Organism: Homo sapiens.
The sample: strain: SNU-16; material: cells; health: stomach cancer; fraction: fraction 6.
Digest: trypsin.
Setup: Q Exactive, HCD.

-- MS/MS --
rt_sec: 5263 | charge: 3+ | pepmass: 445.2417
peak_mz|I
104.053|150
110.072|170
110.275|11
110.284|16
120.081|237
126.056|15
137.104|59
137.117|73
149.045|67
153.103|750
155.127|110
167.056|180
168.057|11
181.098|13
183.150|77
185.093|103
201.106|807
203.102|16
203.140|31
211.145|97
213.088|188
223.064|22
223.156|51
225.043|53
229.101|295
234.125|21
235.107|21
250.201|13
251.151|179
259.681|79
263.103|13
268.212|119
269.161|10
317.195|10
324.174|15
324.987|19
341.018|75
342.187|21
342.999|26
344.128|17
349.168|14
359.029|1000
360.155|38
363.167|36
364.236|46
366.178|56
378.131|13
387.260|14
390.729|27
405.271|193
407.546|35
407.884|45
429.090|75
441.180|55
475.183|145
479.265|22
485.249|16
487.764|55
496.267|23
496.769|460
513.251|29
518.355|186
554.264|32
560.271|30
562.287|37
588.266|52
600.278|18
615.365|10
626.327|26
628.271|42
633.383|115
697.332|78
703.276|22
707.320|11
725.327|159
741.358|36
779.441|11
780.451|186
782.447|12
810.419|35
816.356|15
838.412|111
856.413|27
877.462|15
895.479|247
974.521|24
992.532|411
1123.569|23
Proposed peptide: IPMPDFDLHLK(+8.01), probability 99%
Mods: a heavy SILAC label on K11
Molecular formula: C56[13C]6H96N12[15N]2O16S
Calculated monoisotopic mass: 1332.6991 Da
Error: +3.1 ppm
Share of listed intensity explained: 46%
Bonds covered: 10 of 10
Protein match: Neuroblast differentiation-associated protein AHNAK (AHNAK, Q09666)
Residues: 2963-2973
Neutral mass: 1332.703 Da
Stretches of unproven order: none
Ions assigned:
mz,ion
496.769,y8++
992.532,y8
895.479,y7
120.081,immonium F
405.271,y3
780.451,y6
518.355,y4
110.072,immonium H
725.327,int(PDFDLH)
104.053,immonium M
475.183,int(PDFD)
268.212,y2
633.383,y5
155.127,y1
211.145,b2
259.681,y4++
183.150,a2
137.117,y1-H2O
366.178,int(DLH)
441.180,int(PMPD)
487.764,y8-H2O++
588.266,int(PDFDL)
364.236,int(LHL)
407.884,y10+++ isotope
360.155,int(PDF)
562.287,y9++
407.546,y10+++
554.264,b5
203.140,y3++
513.251,int(FDLH)
390.729,y6++
974.521,y8-H2O
1123.569,y9
479.265,int(DLHL)
703.276,int(PMPDFD)
342.187,b3
344.128,int(MPD)
816.356,b7
324.174,b3-H2O
877.462,y7-H2O
387.260,y3-H2O
250.201,y2-H2O
378.131,int(DFD)
317.195,y5++